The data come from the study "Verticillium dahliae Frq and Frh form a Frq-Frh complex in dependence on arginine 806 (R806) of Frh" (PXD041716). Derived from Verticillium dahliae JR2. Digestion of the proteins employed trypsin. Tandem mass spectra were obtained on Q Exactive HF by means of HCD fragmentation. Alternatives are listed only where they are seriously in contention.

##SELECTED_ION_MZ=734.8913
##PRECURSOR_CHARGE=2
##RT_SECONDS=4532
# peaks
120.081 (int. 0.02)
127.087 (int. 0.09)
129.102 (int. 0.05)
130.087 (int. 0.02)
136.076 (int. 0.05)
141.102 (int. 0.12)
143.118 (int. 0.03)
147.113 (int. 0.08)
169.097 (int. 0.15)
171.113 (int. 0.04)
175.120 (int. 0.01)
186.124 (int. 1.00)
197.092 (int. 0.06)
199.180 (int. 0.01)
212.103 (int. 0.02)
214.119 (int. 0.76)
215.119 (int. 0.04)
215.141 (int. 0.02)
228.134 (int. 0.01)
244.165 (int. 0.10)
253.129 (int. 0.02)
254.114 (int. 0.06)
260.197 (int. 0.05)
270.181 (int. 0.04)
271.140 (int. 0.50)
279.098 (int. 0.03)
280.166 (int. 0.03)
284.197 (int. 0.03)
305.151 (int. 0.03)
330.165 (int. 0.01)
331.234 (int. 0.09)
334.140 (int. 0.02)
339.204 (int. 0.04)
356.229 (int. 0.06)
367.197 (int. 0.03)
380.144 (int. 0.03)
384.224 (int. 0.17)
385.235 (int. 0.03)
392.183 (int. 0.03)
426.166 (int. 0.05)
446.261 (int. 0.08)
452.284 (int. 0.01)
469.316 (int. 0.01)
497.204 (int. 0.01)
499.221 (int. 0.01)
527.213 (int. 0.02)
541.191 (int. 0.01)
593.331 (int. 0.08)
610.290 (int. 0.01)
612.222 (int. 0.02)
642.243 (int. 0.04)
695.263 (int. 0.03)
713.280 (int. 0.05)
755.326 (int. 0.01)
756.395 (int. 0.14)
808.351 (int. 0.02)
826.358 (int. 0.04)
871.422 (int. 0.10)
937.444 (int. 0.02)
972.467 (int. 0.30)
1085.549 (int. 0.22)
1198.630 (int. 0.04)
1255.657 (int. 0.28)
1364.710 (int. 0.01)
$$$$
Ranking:
- NVGLITDYFDALK	99%
PTMs: none; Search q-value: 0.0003; Neutral mass: 1467.768 Da; Order not shown by the fragments: N1-V2
Ions assigned: {"imm F": 120.081, "y1-H2O": 129.102, "y1-NH3": 130.087, "imm Y": 136.076, "int(GL-CO)": 143.118, "y1": 147.113, "int(GL)": 171.113, "a2": 186.124, "b2-NH3": 197.092, "b2": 214.119, "int(IT)": 215.141, "b3-H2O": 253.129, "b3-NH3": 254.114, "y2": 260.197, "int(VGL)": 270.181, "b3": 271.140, "int(DY)": 279.098, "int(GLI)": 284.197, "int(ITD)": 330.165, "y3": 331.234, "int(FDA)": 334.140, "a4": 356.229, "b4-NH3": 367.197, "int(TDY)": 380.144, "b4": 384.224, "int(DYF)": 426.166, "y4": 446.261, "int(YFDA)": 497.204, "int(TDYF)": 527.213, "int(DYFD)": 541.191, "y5": 593.331, "y6": 756.395, "y7": 871.422, "y8": 972.467, "y9": 1085.549, "y10": 1198.630, "y11": 1255.657}